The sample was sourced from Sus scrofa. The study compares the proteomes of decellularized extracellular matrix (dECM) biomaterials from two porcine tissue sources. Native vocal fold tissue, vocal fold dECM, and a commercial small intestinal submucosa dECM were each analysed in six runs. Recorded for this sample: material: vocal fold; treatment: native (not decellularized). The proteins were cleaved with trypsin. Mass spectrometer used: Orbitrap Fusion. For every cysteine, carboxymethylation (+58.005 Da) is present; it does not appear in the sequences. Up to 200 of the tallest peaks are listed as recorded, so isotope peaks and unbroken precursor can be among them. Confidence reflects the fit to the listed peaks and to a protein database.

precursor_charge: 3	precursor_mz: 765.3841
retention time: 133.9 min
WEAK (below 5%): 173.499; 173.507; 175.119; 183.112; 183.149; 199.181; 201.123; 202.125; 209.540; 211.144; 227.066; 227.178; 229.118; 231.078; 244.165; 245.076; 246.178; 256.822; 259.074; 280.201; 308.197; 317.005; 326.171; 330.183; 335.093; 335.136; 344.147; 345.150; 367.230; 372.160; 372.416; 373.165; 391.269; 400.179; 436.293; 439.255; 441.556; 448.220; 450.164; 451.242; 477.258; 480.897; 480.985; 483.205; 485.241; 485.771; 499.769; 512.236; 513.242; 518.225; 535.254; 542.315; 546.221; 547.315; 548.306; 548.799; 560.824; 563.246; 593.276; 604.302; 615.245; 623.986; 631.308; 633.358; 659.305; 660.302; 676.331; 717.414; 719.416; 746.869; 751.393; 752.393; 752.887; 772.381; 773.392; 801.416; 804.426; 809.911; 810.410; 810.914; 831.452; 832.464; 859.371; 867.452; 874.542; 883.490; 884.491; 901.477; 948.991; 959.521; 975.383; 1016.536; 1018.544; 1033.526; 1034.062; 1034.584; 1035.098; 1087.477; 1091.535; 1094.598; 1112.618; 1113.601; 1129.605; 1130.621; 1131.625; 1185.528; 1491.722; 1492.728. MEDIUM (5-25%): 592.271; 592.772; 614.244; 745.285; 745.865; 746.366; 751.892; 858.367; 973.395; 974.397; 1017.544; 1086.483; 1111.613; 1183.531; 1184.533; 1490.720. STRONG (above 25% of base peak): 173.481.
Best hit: LDGNYLKPPIPLDLMMCFR
Reliability: confident, 99%
Not ruled out: none in contention
Modifications: only the fixed ones
Molecular formula: C104H164N24O28S3
Calculated monoisotopic mass: 2293.1309 Da
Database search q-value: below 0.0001
Neutral mass: 2293.130 Da
Residues whose order the peaks leave open: L1-D2, G3-N4, C17-F18
Assignments: y1 (175.119), a2 (201.123), a2 iso1 (202.125), b2 (229.118), internal PPI (308.197), internal PLD (326.171), internal GNY (335.136), b4 (400.179), internal LKPP (436.293), internal IPLD (439.255), internal GNYL (448.220), internal DGNY (450.164), b8++ (451.242), y3 (483.205), b9++ (499.769), a5 (535.254), b5-NH3 (546.221), b5 (563.246), y9++ (592.271), y9++ iso1 (592.772), y9++ iso2 (593.276), y4 (614.244), y4 iso1 (615.245), internal PPIPLD (633.358), b6-NH3 (659.305), b6 (676.331), y5 (745.285), y12++ (745.865), y12++ iso1 (746.366), y12++ iso2 (746.869), b7 (804.426), y13++ (809.911), y13++ iso1 (810.410), y13++ iso2 (810.914), y6 (858.367), y6 iso1 (859.371), b8 (901.477), y7 (973.395), y7 iso1 (974.397), y17++ (1033.526), y8 (1086.483), y8 iso1 (1087.477), b10-NH3 (1094.598), b10 (1111.613), b10 iso1 (1112.618), y9 (1183.531), y9 iso1 (1184.533), y9 iso2 (1185.528), y12 (1490.720), y12 iso1 (1491.722), y12 iso2 (1492.728)
Probable second peptide in the scan: EDVFLSVPCILGQNGISDVVK (3+, m/z 764.06): b2 (245.076), b3 (344.147), b5 (604.302), y7 (717.414), y8 (831.452), y9 (959.521), y10 (1016.536)